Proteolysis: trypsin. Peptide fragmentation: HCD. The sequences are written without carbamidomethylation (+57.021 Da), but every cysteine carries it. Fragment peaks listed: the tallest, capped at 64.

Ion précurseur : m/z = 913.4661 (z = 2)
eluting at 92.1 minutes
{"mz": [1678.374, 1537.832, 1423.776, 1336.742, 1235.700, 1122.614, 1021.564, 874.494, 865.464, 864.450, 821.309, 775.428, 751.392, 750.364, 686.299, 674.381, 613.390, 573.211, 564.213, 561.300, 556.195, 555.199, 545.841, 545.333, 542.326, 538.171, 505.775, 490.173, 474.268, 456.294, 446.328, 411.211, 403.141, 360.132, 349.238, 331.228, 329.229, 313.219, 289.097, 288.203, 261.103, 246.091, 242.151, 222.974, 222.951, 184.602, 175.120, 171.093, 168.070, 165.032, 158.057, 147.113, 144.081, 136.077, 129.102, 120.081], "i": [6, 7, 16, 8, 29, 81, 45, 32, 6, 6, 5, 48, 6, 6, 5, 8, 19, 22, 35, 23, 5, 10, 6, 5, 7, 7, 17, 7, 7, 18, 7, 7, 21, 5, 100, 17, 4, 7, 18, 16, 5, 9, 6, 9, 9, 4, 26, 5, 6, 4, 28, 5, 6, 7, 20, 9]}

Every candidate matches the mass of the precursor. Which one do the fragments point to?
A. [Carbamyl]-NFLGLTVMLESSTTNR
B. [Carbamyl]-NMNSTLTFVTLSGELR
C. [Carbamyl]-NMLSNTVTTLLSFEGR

Candidate B: [Carbamyl]-NMNSTLTFVTLSGELR.

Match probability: 0.90
Matched peaks: F immonium 120.081 | b1 158.057 | y1 175.120 | int MN 246.091 | a2 261.103 | y2 288.203 | b2 289.097 | b3 403.141 | y4 474.268 | b4 490.173 | y5 561.300 | b5-H2O 573.211 | y6 674.381 | b6-H2O 686.299 | y7 775.428 | y8 874.494 | y9 1021.564 | y10 1122.614 | y11 1235.700 | y12 1336.742 | y13 1423.776 | y14 1537.832